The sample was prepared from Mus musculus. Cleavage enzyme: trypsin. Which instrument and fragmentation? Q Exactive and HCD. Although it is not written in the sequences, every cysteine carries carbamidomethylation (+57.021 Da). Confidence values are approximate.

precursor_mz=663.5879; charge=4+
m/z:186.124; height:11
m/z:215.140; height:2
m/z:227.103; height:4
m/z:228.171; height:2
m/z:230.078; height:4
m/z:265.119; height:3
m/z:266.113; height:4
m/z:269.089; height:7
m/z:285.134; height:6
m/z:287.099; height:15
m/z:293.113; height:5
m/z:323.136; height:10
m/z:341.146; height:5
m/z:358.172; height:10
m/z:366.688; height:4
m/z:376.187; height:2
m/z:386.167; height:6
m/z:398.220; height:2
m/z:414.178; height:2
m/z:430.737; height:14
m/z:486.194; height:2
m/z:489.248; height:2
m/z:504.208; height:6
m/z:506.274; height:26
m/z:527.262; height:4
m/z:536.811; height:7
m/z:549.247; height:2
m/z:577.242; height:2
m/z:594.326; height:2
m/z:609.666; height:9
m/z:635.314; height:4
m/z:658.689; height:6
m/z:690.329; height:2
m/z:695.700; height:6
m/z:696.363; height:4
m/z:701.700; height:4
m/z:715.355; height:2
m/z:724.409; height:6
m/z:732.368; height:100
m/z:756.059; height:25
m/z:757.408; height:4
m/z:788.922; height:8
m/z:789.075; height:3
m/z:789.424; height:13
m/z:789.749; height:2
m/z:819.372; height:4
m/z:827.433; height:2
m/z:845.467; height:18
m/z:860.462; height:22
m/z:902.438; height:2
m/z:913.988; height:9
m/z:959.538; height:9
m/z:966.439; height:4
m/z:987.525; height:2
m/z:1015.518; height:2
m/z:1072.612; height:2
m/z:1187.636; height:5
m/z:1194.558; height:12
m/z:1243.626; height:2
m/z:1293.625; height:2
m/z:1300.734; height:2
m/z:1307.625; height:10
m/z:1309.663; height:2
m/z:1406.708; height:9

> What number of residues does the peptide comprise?
Residue count: 22.

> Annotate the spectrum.
506.274 -> y4; 635.314 -> y5; 732.368 -> y6; 366.688 -> y6++; 860.462 -> y7; 430.737 -> y7++; 959.538 -> y8; 1072.612 -> y9; 536.811 -> y9++; 1187.636 -> y10; 594.326 -> y10++; 1300.734 -> y11; 724.409 -> y12++; 788.922 -> y13++; 845.467 -> y14++; 913.988 -> y15++; 609.666 -> y15+++; 987.525 -> y16++; 658.689 -> y16+++; 701.700 -> y17+++; 756.059 -> y18+++; 789.075 -> y19+++; 287.099 -> b3; 386.167 -> b4; 489.248 -> y4-NH3; 358.172 -> y6-NH3++; 269.089 -> b3-H2O; 227.103 -> PE internal; 228.171 -> VK internal; 230.078 -> DN internal; 265.119 -> YE-CO internal; 285.134 -> FH internal; 293.113 -> YE internal; 376.187 -> FLD internal; 398.220 -> FHL internal; 414.178 -> EFH internal; 527.262 -> EFHL internal; 577.242 -> YEFH internal; 789.424 -> y13++ 13C

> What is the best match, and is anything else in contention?
GDNVYEFHLEFLDLVKPEPAYR [almost certain, 99%]

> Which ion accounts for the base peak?
That's y6 at m/z 732.368, in other words the last 6 residues (PEPAYR), charge 1+.

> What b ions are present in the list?
b3 and b4.

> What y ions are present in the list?
y4, y5, y6, y7, y8, y9, y10, y11, y12, y13, y14, y15, y16, y17, y18 and y19.

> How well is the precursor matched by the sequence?
Computed m/z 663.5840, giving +5.9 ppm error.